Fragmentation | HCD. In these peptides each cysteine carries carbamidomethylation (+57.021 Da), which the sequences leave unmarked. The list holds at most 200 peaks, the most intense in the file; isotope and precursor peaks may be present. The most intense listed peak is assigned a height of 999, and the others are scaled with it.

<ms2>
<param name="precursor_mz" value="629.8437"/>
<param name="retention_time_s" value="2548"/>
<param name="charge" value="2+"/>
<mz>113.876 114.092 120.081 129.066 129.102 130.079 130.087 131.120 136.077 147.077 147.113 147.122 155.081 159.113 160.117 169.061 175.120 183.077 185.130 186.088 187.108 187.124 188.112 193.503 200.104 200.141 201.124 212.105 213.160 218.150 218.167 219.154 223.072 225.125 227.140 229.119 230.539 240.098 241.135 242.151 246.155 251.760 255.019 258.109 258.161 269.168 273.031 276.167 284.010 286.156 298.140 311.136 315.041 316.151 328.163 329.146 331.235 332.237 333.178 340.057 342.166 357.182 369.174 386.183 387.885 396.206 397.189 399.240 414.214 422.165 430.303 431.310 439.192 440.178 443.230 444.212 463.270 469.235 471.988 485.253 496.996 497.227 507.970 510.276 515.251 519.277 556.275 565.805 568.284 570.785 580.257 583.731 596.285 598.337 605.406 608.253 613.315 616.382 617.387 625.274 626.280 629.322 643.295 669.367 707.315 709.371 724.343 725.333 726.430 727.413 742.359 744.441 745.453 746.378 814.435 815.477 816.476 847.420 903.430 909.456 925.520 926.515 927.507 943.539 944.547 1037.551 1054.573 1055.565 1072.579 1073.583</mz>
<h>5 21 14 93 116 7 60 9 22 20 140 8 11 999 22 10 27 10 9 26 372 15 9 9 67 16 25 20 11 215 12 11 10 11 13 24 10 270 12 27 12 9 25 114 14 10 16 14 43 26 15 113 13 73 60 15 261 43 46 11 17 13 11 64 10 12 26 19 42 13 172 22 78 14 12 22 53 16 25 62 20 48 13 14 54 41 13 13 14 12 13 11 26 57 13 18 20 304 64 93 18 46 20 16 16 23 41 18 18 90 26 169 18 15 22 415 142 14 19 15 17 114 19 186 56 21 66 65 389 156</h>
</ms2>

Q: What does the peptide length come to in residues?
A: A total of 11 residues.

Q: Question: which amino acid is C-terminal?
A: Lysine, i.e. K.

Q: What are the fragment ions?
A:
ion	m/z
y_1 +K	147.113
y_2 +A	218.150
y_3 +L	331.235
y_4 +V	430.303
y_5 +W	616.382
y_6 +Q	744.441
y_7 +A	815.477
y_8 +Q	943.539
y_9 +E	1072.579
b_2 +SV	187.108
b_3 +E	316.151
b_4 +Q	444.212
b_5 +A	515.251
y_1-H2O	129.102
y_1-NH3	130.087
y_2-H2O	200.141
y_2-NH3	201.124
y_6-NH3	727.413
y_8-NH3	926.515
y_9-H2O	1054.573
b_3-H2O	298.140
a_2	159.113
LA internal	185.130
QA internal	200.104
VL internal	213.160
VE internal	229.119
EQ-H2O internal	240.098
EQ internal	258.109
WV-CO internal	258.161
WV internal	286.156
EQA-H2O internal	311.136
QAQ internal	328.163
EQA internal	329.146
AQW internal	386.183
WVL internal	399.240
QWV internal	414.214
AQWV internal	485.253
a_2 iso1	160.117
b_2 iso1	188.112
y_2 iso1	219.154
y_3 iso1	332.237
y_4 iso1	431.310
y_5 iso1	617.387
y_7 iso1	816.476
y_8 iso1	944.547
y_9 iso1	1073.583

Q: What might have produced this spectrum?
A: SVEQAQWVLAK (0.99)

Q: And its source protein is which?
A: CUE domain-containing protein 2 (CUEDC2, Q9H467), residues 160 to 170.

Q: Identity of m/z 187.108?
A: The ion observed at m/z 187.108 is b_2. It represents the first 2 residues (SV), charge 1+.